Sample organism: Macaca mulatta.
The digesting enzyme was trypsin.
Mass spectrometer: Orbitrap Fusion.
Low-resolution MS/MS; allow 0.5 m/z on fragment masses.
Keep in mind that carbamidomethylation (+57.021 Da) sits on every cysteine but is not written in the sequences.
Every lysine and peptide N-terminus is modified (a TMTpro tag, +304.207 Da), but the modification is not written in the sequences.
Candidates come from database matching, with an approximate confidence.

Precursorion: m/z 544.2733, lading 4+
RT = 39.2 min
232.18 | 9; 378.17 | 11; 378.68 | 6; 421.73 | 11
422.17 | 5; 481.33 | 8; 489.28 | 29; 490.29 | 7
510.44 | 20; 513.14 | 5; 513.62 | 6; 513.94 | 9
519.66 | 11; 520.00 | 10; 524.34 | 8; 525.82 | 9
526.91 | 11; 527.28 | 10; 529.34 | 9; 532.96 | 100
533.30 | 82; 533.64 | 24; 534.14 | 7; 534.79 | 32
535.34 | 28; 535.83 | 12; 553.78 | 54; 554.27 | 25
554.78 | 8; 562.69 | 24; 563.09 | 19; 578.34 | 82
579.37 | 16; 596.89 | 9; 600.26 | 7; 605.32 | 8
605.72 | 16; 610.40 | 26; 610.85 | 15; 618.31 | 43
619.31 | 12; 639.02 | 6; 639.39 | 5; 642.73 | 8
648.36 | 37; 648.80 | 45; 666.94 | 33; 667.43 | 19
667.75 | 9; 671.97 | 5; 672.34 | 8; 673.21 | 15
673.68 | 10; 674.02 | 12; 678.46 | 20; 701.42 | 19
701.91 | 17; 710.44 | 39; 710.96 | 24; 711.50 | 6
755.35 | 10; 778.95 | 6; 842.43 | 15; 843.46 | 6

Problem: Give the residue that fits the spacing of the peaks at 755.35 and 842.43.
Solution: Spacing 87.08 -> serine (S), residue mass 87.03.

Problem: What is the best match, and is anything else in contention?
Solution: SADREQDLLSHEQEGR, 99%

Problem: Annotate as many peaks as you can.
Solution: 232.18 is y2, 489.28 is y4, 618.31 is y5, 755.35 is y6, 842.43 is y7, 534.79 is y9 2+, 532.96 is y13 3+, 578.34 is b3, 553.78 is b7 2+, 610.40 is b8 2+, 666.94 is b9 2+, 710.44 is b10 2+, 778.95 is b11 2+, 648.36 is b14 3+, 600.26 is y5-H2O, 490.29 is y4 iso1, 579.37 is b3 iso1, 619.31 is y5 iso1

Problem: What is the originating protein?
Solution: Semenogelin-2 (SEMG2, Q95196), residues 654 to 669; number of other genes with the same peptide: 1.

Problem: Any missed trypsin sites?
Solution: 1, namely after R4.

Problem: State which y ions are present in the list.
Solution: y2, y4, y5, y6, y7, y9 and y13.